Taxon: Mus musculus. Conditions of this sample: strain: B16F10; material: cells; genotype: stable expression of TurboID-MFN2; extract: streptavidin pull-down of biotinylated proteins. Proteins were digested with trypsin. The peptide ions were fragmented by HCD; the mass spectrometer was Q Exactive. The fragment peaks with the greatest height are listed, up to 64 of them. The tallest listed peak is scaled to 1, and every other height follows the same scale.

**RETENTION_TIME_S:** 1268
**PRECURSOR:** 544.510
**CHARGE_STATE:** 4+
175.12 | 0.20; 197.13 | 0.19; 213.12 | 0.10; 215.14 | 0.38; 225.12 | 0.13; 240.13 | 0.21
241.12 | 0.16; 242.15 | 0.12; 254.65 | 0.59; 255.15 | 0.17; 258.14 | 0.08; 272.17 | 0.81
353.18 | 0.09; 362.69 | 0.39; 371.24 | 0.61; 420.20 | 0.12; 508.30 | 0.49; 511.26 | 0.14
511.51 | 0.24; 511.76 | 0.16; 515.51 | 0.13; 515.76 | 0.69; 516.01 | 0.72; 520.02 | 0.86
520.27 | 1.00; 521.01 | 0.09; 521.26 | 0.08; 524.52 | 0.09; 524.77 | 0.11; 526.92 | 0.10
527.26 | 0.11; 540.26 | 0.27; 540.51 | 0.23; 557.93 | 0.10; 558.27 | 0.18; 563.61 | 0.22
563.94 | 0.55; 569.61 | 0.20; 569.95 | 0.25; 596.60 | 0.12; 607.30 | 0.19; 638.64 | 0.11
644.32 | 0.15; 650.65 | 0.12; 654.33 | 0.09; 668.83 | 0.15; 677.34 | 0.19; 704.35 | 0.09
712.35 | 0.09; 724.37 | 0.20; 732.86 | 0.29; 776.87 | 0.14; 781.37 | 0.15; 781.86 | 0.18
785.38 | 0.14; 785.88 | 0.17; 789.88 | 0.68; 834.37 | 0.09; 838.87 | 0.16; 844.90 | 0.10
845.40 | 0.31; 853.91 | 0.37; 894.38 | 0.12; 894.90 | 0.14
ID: KEIQNGTLRES(ph)DSEHVPR
Match confidence: medium
Alternatives: KEIQNGT(ph)LRESDSEHVPR - very low
Interpreted peaks (first sequence):
- y1+, 175.12
- y2+, 272.17
- y3+, 371.24
- y4+, 508.30
- y4++, 254.65
- y6+, 724.37
- y6++, 362.69
- y7++, 420.20
- y14++, 838.87
- b2+, 258.14
- b14++, 834.37
- y12-H3PO4++, 704.35
- y13-H3PO4++, 732.86
- y14-H3PO4++, 789.88
- b2-H2O+, 240.13
- b2-NH3+, 241.12
- b12-H3PO4++, 677.34
- b14-H3PO4++, 785.38
- b15-H3PO4++, 853.91
- b15-NH3++, 894.38
- prec-H3PO4++++, 520.02
- prec-NH3++++, 540.26
- internal VP, 197.13
- internal TL, 215.14
- internal IQ, 242.15
- prec-H3PO4++++ M+1, 520.27
- prec-NH3++++ M+1, 540.51
- b14-H3PO4++ M+1, 785.88